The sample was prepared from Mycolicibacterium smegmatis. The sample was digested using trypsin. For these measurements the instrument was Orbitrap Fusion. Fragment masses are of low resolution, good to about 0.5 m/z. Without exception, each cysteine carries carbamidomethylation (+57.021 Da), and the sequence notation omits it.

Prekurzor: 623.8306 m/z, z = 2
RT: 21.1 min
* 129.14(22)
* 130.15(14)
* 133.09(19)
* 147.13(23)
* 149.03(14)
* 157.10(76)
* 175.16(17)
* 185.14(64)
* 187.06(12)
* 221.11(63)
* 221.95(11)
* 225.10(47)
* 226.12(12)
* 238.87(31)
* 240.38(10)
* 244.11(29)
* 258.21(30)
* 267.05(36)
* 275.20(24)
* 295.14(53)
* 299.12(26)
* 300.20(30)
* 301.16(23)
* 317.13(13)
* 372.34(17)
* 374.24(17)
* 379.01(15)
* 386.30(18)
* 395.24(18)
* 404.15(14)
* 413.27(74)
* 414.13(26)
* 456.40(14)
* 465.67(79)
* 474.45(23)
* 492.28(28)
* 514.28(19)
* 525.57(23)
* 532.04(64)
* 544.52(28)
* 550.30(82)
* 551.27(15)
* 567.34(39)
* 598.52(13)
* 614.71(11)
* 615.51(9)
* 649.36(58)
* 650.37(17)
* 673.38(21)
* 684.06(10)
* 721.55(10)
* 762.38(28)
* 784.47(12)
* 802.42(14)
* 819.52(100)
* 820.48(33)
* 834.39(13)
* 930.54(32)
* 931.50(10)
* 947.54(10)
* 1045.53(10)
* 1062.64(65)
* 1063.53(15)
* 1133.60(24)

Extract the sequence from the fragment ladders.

The precursor's neutral mass is 1245.647 Da, given m/z 623.8306 and charge 2+.

Start at 19.018 (water plus a proton) and follow the y series from the C-terminus:
y1 147.13: +128.11 = K/Q
y3 413.27: +266.14 = a gap, perhaps E + H
y4 550.30: +137.03 = H
y5 649.36: +99.06 = V
y6 762.38: +113.02 = L/I
y7 819.52: +57.14 = G
y8 947.54: +128.02 = K/Q
y9 1062.64: +115.10 = D
y10 1133.60: +70.96 = A
From the last y ion up to MH+: 113.05 = L/I

The b series is read from the N-terminus and starts from a proton (1.007):
b2 185.14: +184.13 = a gap, perhaps A + L/I, or P + S
b3 300.20: +115.06 = D
b ion 834.39: +534.19 = an unassigned stretch
The last b ion falls 394.25 short of MH+ minus water, which corresponds to an unassigned stretch

Together the steps give LAD(K/Q)GLVH[266.14](K/Q), with each open stretch written as its mass. L stands for leucine or isoleucine, which have the same mass.

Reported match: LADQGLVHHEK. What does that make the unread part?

266.14 = HE (calculated 266.102)
The whole peptide comes to 1245.647 Da, against 1245.647 measured.

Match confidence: confident
Peak identities: 129.14 y1-H2O, 147.13 y1, 157.10 a2, 185.14 b2, 258.21 y2-H2O, 300.20 b3, 395.24 y3-H2O, 413.27 y3, 414.13 y3+i, 474.45 y8^2, 532.04 y9^2, 550.30 y4, 551.27 y4+i, 567.34 y10^2, 649.36 y5, 650.37 y5+i, 762.38 y6, 802.42 y7-NH3, 819.52 y7, 820.48 y7+i, 834.39 b8, 947.54 y8, 1045.53 y9-NH3, 1062.64 y9, 1063.53 y9+i, 1133.60 y10